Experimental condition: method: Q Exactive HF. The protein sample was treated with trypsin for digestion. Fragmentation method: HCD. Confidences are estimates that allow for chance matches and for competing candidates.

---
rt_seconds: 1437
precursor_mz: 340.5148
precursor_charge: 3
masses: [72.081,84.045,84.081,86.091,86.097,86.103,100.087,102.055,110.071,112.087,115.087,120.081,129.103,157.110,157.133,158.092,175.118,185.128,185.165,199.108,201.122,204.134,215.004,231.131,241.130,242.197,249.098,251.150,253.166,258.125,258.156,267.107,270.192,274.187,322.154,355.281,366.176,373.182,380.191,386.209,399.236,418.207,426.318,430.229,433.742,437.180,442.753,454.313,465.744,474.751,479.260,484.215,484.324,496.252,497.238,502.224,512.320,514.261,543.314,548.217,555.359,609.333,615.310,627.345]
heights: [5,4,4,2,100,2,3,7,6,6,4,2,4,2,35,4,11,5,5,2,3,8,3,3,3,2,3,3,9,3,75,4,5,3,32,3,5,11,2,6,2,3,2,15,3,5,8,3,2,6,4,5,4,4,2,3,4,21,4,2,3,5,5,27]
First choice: ALRLEDM(ox)R
How sure: high
PTMs: oxidation on M7
Formula: C41H74N14O14S
Precursor error: -0.4 ppm
Backbone bonds with an ion: 6 of 7
Precursor neutral mass: 1018.523 Da
Peak annotations:
86.10 imm L/I
258.16 y2-CH4SO
157.13 a2
322.15 y2
514.26 RLED internal
373.18 y3-CH4SO
175.12 y1
442.75 y7-CH4SO²⁺
102.06 imm E
474.75 y7²⁺
112.09 imm R-NH3
386.21 y6-CH4SO²⁺
437.18 y3
615.31 y5-CH4SO
185.13 b2
84.05 imm E-H2O
512.32 LRLE internal
158.09 y1-NH3
502.22 y4-CH4SO
454.31 b4
418.21 y6²⁺
399.24 RLE internal
548.22 y4-H2O
426.32 a4
157.11 y1-H2O
465.74 y7-H2O²⁺